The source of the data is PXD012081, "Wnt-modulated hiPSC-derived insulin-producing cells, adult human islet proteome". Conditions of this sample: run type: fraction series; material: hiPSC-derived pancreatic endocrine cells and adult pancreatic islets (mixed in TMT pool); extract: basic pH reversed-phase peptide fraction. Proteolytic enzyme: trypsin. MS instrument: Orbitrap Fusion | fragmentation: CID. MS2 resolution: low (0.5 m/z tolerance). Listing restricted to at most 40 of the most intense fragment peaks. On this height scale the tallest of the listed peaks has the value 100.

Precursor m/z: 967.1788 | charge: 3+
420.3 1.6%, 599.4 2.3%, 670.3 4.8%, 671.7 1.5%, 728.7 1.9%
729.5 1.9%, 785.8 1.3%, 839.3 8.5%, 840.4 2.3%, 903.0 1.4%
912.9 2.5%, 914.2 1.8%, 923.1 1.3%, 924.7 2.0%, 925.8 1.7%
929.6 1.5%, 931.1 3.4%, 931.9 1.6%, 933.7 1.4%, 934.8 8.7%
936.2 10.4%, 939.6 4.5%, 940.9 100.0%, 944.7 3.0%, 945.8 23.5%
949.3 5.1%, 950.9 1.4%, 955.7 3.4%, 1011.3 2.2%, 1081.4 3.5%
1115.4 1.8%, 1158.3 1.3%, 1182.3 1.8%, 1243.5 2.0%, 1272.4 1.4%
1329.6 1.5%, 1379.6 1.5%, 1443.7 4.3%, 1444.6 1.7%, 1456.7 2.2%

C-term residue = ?
Lysine [K].

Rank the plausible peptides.
1. [+229.1629]-AIGQAPSNLTM[+15.9949]NPSNFATPQTHK[+229.1629] | 0.99

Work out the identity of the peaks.
839.3 [y(5)], 1011.3 [y(7)], 1456.7 [y(11)], 1243.5 [y(21)^2], 599.4 [b(4)], 670.3 [b(5)], 1081.4 [b(9)], 1443.7 [b(12)], 936.2 [b(16)-H2O^2], 840.4 [y(5) isotope], 1444.6 [b(12) isotope]

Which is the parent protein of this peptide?
Nuclear receptor coactivator 6 (NCOA6, Q14686), residues 1282 to 1304.

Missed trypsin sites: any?
No site was missed.

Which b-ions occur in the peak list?
b4, b5, b9 and b12.